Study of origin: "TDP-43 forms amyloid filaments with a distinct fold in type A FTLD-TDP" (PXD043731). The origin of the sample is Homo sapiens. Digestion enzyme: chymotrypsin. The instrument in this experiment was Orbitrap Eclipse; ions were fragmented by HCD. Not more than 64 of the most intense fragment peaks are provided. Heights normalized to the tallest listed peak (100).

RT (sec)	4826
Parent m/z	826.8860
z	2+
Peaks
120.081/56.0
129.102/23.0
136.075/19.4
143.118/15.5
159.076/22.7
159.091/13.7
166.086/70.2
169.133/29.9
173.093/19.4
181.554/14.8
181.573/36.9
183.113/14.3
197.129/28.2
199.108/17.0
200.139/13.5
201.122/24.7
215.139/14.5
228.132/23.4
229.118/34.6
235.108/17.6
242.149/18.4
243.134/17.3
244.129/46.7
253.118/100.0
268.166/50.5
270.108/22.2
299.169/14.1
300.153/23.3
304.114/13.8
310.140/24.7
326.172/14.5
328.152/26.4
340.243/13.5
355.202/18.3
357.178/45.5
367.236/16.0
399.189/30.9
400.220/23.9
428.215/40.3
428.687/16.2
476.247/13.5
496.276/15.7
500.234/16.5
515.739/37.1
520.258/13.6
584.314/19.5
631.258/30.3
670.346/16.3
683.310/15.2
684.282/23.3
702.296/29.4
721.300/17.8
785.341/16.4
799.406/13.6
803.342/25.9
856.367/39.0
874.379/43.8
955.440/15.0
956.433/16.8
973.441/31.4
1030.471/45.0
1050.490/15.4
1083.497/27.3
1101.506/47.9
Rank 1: TSDPTEATAVGAVEASF [99%]
Calculated mass: 1651.7577 Da; Intensity explained: 51%; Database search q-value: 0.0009; Protein match: Pyruvate kinase PKM (PKM, P14618); Precursor neutral mass: 1651.757 Da; Residues whose order the peaks leave open: T1-D3, P4-E6, V13-A15
Peak identities:
- imm. F, 120.081
- y1, 166.086
- int(AVG), 228.132
- y2-H2O, 235.108
- int(ATA), 244.129
- y2, 253.118
- int(AVE), 300.153
- b3, 304.114
- int(PTE-H2O), 310.140
- int(PTE), 328.152
- int(GAVE), 357.178
- int(PTEA), 399.189
- int(PTEAT), 500.234
- b6, 631.258
- b7-H2O, 684.282
- b7, 702.296
- b8, 803.342
- b9-H2O, 856.367
- b9, 874.379
- b10-H2O, 955.440
- b10, 973.441
- b11, 1030.471
- b12-H2O, 1083.497
- b12, 1101.506